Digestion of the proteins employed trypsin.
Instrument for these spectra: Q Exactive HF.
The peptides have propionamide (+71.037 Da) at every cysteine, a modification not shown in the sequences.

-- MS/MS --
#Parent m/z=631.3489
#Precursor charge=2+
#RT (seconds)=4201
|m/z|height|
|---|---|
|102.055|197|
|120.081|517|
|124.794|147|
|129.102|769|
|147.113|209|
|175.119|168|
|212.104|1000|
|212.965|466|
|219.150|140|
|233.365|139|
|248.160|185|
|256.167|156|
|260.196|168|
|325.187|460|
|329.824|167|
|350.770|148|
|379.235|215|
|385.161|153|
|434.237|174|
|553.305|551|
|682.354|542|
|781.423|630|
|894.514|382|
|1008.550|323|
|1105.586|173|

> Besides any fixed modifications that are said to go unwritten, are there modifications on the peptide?
Nope.

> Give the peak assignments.
147.113 is y1+, 248.160 is y2+, 434.237 is y3+, 682.354 is y5+, 781.423 is y6+, 894.514 is y7+, 1008.550 is y8+, 553.305 is y9++, 129.102 is a2+, 212.104 is PN internal, 325.187 is PNI internal, 120.081 is F immonium

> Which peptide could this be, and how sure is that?
1) GVPNIVFTWTK (99%)

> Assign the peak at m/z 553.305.
Peak at m/z 553.305, assigned y9++: the last 9 residues (PNIVFTWTK), charge 2+.